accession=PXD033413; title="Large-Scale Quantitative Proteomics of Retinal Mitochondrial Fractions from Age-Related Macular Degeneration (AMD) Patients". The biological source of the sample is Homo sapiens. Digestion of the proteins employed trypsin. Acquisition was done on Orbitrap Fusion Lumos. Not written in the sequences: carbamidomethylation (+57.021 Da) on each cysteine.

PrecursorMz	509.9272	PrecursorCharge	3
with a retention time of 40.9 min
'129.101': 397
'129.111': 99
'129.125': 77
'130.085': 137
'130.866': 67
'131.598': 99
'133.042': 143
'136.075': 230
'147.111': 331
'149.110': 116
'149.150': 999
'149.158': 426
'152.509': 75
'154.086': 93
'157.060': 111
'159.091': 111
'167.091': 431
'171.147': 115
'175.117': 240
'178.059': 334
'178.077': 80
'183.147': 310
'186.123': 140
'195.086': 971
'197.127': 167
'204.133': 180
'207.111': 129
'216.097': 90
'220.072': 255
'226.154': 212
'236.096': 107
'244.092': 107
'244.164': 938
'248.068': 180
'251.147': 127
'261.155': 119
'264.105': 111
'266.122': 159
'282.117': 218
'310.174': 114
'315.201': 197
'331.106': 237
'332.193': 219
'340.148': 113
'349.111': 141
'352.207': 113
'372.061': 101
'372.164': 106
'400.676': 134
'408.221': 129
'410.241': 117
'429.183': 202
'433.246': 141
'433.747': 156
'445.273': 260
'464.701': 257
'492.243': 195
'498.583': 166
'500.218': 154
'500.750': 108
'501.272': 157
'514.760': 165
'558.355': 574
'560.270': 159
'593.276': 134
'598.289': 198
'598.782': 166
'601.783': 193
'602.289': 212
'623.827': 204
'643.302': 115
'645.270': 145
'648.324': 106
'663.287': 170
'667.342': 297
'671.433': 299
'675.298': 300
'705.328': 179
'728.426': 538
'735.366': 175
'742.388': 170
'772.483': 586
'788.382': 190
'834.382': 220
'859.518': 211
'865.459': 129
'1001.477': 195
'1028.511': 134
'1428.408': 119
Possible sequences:
1. GHSFSFHGAALTAPK 99%
Modified residues: none
Chemical formula: C70H102N20O19
Calculated mass: 1526.7630 Da
Precursor error: -2.1 ppm
Intensity explained: 36%
Backbone bonds with an ion: 10 of 14
Protein match: GDH/6PGL endoplasmic bifunctional protein (H6PD, O95479)
Location: 57-71
Neutral mass: 1526.760 Da
Explained peaks:
y1-H2O: 129.101
y1-NH3: 130.085
y1: 147.111
a2: 167.091
b2: 195.086
y2-H2O: 226.154
y2: 244.164
b3-H2O: 264.105
internal-HGA: 266.122
b3: 282.117
y3: 315.201
internal-HSF: 372.164
b7 2+: 400.676
b4: 429.183
y9 2+: 433.246
y9 2+ isotope: 433.747
b9 2+: 464.701
b10 2+: 500.218
b12-H2O 2+: 598.289
y12 2+: 623.827
b6-H2O: 645.270
b6: 663.287
y13 2+: 667.342
y8: 728.426
Likely interfering peptide: CSTILLQGK (2+), giving y2 204.133, b2 248.068, y4 445.273, y5 558.355, y7 772.483, y8 859.518